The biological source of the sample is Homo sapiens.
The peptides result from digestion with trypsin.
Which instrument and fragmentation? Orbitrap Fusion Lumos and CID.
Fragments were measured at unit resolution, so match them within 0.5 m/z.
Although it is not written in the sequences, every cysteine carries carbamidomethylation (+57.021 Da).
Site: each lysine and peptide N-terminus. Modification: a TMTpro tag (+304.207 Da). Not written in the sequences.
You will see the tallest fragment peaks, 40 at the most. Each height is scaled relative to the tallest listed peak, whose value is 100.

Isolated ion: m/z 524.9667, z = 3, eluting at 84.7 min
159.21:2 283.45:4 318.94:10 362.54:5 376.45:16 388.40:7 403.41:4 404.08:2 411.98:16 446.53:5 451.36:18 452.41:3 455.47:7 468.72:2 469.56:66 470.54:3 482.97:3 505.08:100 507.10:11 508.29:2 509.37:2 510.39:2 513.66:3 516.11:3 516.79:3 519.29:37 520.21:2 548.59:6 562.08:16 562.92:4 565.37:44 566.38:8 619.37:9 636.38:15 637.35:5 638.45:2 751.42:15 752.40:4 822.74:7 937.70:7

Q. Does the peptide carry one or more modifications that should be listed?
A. Yes, the peptide is modified: oxidation on M1.

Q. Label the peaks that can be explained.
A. 451.36 y1 +K, 636.38 y3 +AN, 318.94 y3++, 411.98 y4++ +W, 751.42 b3 +M(ox)IW, 376.45 b3++, 469.56 b4++ +W, 562.08 b6++ +AN, 619.37 y3-NH3, 505.08 y5++ or b5++, 565.37 y2 or b2, 519.29 precursor-H2O+++, 159.21 immonium W, 637.35 y3 M+1, 752.40 b3 M+1

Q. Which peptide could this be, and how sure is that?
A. M(ox)IWWANK
Certainty: very strong
Could also be: n/a